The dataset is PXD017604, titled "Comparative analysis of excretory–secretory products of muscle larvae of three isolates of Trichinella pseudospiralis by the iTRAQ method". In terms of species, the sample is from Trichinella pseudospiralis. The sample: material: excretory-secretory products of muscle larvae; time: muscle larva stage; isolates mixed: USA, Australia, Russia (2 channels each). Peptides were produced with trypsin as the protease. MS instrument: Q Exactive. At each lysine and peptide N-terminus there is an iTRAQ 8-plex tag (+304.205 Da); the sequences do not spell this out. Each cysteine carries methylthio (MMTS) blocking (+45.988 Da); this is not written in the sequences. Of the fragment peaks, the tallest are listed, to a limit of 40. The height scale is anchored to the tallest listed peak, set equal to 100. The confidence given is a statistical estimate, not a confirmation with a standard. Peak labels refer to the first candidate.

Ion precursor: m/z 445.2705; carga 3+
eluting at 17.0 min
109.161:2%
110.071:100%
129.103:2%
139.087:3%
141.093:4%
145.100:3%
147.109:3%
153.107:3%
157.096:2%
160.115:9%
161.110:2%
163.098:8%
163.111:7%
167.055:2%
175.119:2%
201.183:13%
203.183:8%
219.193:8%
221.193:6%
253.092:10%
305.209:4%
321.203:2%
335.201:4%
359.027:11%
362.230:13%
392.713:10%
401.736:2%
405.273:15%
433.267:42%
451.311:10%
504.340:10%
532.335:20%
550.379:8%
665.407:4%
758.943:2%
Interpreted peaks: H immonium = 110.071, int(HD) = 253.092, tag ion = 305.209, b4++ = 335.201, b1 = 362.230, b5++ = 392.713, y4++ = 401.736, a2 = 405.273, b2 = 433.267, y1 = 451.311, a3 = 504.340, b3 = 532.335, y2 = 550.379, y3 = 665.407
Top hit: GAVHDVK, 0.99
Modified residues: only the fixed ones
Error: -5.9 ppm
Matched intensity: 71%
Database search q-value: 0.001
Source protein: Dermcidin (DCD, P81605)
Residues: 97-103
Organism: Homo sapiens
Measured neutral mass: 1332.790 Da
Order not fixed by the main ion series: none